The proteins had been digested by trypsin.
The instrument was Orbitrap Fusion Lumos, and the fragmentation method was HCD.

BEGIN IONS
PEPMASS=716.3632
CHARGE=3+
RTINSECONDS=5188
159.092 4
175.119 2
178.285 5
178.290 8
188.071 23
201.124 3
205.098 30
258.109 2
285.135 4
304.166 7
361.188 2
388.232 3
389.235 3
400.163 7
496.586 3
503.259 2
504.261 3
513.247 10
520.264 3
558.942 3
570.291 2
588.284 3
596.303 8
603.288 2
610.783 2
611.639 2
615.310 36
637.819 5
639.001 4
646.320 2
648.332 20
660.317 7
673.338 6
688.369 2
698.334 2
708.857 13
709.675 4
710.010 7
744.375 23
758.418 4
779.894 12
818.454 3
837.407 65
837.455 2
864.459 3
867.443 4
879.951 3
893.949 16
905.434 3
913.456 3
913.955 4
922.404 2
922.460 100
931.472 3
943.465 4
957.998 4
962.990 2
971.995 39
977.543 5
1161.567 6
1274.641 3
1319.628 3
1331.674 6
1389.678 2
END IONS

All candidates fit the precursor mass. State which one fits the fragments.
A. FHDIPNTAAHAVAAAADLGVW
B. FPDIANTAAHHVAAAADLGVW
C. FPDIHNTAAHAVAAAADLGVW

Best fit: A
Ion types: b and y; matched: 17 for A, 14 for B and 14 for C.

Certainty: confident
Marked peaks: Imm-W = 159.092 | y1 = 205.098 | int(AAD) = 258.109 | b2 = 285.135 | y2 = 304.166 | y3 = 361.188 | b3 = 400.163 | b4 = 513.247 | b11^2 = 588.284 | b12^2 = 637.819 | b13^2 = 673.338 | b14^2 = 708.857 | b15^2 = 744.375 | b16^2 = 779.894 | b17^2 = 837.407 | b18^2 = 893.949 | b19-18^2 = 913.456 | b19-17^2 = 913.955 | b19^2 = 922.460 | b20-18^2 = 962.990 | b20^2 = 971.995 | b12 = 1274.641